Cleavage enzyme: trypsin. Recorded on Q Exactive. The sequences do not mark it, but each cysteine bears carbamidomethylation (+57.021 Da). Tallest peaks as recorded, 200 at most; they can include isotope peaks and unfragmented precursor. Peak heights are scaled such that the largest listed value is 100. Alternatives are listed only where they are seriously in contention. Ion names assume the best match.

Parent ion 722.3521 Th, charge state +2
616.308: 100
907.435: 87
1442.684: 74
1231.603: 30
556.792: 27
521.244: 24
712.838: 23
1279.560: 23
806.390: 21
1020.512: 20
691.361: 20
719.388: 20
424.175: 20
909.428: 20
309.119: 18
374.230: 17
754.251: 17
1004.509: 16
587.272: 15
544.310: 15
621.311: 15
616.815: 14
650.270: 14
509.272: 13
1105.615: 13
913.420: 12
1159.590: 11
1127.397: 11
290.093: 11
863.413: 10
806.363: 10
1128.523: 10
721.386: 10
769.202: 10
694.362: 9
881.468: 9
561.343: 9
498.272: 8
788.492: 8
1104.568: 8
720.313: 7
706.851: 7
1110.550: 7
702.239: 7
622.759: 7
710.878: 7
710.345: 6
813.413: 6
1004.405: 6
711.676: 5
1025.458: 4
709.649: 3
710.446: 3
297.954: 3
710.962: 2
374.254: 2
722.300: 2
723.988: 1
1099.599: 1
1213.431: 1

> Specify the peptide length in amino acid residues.
13 residues in total.

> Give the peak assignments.
521.244 y4, 691.361 y6 +AV, 806.390 y7 +D, 907.435 y8 +T, 1020.512 y9 +I, 1231.603 y11 +PN, 616.308 y11++, 424.175 b4, 806.363 b8-H2O, 616.815 y11++ isotope

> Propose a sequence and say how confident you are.
PDPNITDAVTNMR
Confidence: confident, 99%

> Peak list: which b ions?
b4.

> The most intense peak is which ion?
Assignment for m/z 616.308: y11++, i.e. the last 11 residues (PNITDAVTNMR), charge 2+.